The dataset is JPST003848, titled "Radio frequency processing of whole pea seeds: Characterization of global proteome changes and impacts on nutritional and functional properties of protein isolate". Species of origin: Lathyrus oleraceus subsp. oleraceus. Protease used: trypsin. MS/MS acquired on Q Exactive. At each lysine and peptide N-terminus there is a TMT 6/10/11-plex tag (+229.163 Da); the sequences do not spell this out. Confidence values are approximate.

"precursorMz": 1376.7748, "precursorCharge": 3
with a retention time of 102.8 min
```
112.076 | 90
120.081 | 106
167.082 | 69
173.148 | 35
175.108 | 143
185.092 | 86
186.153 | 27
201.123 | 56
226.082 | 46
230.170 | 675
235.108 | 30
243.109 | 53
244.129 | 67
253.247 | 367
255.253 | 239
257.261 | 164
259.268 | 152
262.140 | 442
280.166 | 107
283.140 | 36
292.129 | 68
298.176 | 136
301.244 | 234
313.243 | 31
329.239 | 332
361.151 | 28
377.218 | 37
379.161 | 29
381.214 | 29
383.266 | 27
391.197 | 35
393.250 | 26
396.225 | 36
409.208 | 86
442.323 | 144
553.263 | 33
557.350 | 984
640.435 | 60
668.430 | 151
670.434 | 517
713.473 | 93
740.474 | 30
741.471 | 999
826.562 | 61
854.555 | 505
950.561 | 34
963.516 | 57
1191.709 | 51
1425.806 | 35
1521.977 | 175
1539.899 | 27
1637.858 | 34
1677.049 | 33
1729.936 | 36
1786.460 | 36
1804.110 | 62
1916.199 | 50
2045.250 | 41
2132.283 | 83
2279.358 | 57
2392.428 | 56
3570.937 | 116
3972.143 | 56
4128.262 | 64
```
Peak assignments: 1729.94 y30++, 329.24 b1, 442.32 b2, 557.35 b3, 670.43 b4, 741.47 b5, 854.56 b6, 301.24 a1, 713.47 a5, 826.56 a6, 4128.26 precursor, 201.12 LS internal, 235.11 SF internal, 243.11 QN internal, 283.14 PGQ internal, 292.13 SGF internal, 379.16 SGFS internal, 396.23 PGQI internal, 120.08 imm F, 230.17 cleaved tag
Proposed peptide: VLDLAIPVNRPGQIQSFLLSGN(+0.98)QNQQSILSGFSK (prob. 0.10); or VLDLAIPVN(+0.98)RPGQIQSFLLSGNQNQQSILSGFSK (prob. 0.10); or VLDLAIPVN(+0.98)RPGQLQSFLLSGNQNQQSILSGFSK (prob. 0.10); or VLDLAIPVNRPGQIQSFLLSGNQN(+0.98)QQSILSGFSK (prob. 0.10)
Neutral mass: 4127.303 Da